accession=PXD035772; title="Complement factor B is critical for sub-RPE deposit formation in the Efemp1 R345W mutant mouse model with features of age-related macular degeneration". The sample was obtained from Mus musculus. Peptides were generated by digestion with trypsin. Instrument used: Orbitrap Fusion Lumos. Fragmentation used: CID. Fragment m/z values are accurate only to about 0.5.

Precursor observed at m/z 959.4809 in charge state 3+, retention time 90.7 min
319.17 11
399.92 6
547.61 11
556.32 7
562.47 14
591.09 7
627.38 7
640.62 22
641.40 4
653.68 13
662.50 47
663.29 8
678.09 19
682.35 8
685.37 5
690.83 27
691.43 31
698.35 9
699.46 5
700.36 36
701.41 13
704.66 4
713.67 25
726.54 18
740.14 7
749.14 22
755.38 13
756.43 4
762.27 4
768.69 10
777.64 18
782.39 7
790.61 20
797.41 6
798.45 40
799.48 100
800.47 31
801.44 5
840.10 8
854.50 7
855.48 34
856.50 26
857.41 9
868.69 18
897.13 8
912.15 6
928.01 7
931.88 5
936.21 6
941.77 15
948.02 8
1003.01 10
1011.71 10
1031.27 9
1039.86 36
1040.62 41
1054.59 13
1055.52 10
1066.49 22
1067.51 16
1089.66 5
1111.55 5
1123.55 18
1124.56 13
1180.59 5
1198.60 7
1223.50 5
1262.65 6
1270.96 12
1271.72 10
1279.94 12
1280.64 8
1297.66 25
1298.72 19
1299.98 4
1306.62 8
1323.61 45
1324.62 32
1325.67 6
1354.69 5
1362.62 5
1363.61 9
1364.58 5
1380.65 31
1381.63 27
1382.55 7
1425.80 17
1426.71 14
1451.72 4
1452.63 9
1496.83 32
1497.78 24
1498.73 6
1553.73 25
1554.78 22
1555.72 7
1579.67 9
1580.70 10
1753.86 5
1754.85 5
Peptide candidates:
1) (tmt)-GENGIVGPTGSVGAAGP(ox)SGPNGPP(ox)GP(ox)VGSR: 0.40
2) (tmt)-GENGIVGPTGSVGAAGP(ox)SGPNGP(ox)P(ox)GPVGSR: 0.30
3) other: 0.30
Localization is not certain.
Labelled peaks for the leading candidate:
319.17: y3 +GSR
798.45: y8
399.92: y8 2+
855.48: y9 +G
1066.49: y11 +PN
1123.55: y12 +G
562.47: y12 2+
1323.61: y14 +P(ox)S
662.50: y14 2+
1380.65: y15 +G
690.83: y15 2+
1451.72: y16 +A
726.54: y16 2+
1579.67: y18 +GA
790.61: y18 2+
840.10: y19 2+ +V
912.15: y21 2+ +GS
700.36: b5
799.48: b6 +V
1054.59: b9 +GPT
1111.55: b10 +G
1198.60: b11 +S
1297.66: b12 +V
1354.69: b13 +G
678.09: b13 2+
1425.80: b14 +A
1496.83: b15 +A
749.14: b15 2+
1553.73: b16 +G
777.64: b16 2+
1753.86: b18 +P(ox)S
1011.71: b21 2+ +GPN
1279.94: b27 2+
1306.62: y14-NH3
1362.62: y15-H2O
1363.61: y15-NH3
782.39: b6-NH3
1180.59: b11-H2O
1280.64: b12-NH3
768.69: b16-H2O 2+
868.69: b18-H2O 2+
897.13: b19-H2O 2+
1039.86: y24 2+ or b22 2+
800.47: b6 M+1
1055.52: b9 M+1
1067.51: y11 M+1
1124.56: y12 M+1
1298.72: b12 M+1
1324.62: y14 M+1
1364.58: y15-NH3 M+1
1381.63: y15 M+1
1426.71: b14 M+1
1497.78: b15 M+1
1554.78: b16 M+1
1580.70: y18 M+1
1754.85: b18 M+1